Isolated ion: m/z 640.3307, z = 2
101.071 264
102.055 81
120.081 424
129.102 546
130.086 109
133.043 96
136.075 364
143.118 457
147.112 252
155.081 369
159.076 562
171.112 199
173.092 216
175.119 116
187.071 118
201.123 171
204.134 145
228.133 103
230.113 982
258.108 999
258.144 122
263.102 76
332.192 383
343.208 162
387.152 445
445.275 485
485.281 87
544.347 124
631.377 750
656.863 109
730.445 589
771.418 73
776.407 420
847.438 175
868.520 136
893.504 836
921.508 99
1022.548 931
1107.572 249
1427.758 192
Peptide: [+57.0215]-AEEYVSVLGQK
Probability: 0.45
Also possible: AE[+57.0215]EYVSVLGQK, 0.30
Same sequence; the site is what is uncertain.
Identified fragments (top candidate): a1 101.071, immonium E 102.055, y1-H2O 129.102, y1-NH3 130.086, immonium Y 136.075, internal LG-CO 143.118, y1 147.112, internal LG 171.112, a2 230.113, b2 258.108, y2-NH3 258.144, y3 332.192, b3 387.152, y4 445.275, y5 544.347, y6 631.377, y7 730.445, y8 893.504, y9 1022.548

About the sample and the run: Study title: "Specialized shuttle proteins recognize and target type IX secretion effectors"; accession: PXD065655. Sample: Flavobacterium johnsoniae. Sample conditions: strain: CJ1827 (streptomycin-resistant derivative of ATCC 17061); material: cell lysate; medium: Casitone Yeast Extract (CYE); extract: anti-GFP co-immunoprecipitation after DSSO cross-linking. Proteolytic enzyme: trypsin. The instrument was Q Exactive Plus. Multiply charged fragments may be listed at their singly charged m/z, since the data were charge-deconvoluted.